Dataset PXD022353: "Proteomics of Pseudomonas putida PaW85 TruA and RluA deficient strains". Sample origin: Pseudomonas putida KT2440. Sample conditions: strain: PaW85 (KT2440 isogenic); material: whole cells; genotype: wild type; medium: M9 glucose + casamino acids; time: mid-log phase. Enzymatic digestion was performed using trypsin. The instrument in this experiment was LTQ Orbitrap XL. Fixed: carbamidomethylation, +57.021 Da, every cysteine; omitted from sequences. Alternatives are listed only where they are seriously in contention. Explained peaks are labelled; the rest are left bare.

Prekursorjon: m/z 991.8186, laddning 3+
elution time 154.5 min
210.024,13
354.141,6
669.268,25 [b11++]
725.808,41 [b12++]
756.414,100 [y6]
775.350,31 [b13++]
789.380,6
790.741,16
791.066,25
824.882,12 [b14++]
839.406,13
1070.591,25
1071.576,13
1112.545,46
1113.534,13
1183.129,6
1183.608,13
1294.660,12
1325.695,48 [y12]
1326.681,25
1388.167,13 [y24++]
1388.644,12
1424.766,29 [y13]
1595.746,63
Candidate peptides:
#1 VVMTNCDDHQHLVVGGVEQVPQGIWR: 60%